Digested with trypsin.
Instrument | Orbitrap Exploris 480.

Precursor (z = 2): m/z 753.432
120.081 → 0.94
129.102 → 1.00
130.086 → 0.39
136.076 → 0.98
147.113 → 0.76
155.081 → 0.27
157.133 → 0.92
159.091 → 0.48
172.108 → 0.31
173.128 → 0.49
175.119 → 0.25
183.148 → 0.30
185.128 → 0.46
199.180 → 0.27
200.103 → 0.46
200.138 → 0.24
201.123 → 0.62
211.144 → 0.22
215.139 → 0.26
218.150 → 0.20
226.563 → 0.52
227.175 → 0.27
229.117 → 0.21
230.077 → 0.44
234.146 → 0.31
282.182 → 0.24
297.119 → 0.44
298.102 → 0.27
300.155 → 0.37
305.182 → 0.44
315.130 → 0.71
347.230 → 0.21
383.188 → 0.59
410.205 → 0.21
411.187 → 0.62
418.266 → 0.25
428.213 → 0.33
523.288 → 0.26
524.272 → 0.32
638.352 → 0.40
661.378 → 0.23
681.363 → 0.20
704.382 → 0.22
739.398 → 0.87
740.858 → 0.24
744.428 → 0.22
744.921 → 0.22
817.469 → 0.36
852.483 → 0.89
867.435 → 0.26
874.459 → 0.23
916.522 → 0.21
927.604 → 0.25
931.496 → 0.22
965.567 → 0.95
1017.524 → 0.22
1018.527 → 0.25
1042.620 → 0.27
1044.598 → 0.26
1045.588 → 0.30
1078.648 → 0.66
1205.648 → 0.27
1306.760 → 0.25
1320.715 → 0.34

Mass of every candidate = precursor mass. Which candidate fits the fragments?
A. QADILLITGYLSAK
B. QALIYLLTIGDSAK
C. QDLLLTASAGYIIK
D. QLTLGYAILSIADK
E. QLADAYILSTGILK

(A)

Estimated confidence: secure, 99%
Peak assignments:
m/z 147.113: y1
m/z 218.150: y2
m/z 305.182: y3
m/z 418.266: y4
m/z 638.352: y6
m/z 739.398: y7
m/z 852.483: y8
m/z 965.567: y9
m/z 1078.648: y10
m/z 1306.760: y12
m/z 200.103: b2
m/z 315.130: b3
m/z 428.213: b4
m/z 129.102: y1-H2O
m/z 130.086: y1-NH3
m/z 200.138: y2-H2O
m/z 201.123: y2-NH3
m/z 297.119: b3-H2O
m/z 298.102: b3-NH3
m/z 410.205: b4-H2O
m/z 411.187: b4-NH3
m/z 523.288: b5-H2O
m/z 524.272: b5-NH3
m/z 172.108: a2
m/z 744.428: precursor-H2O^2
m/z 744.921: precursor-NH3^2
m/z 199.180: internal IL-CO
m/z 215.139: internal IT
m/z 227.175: internal IL
m/z 229.117: internal DI
m/z 300.155: internal ADI
m/z 136.076: immonium Y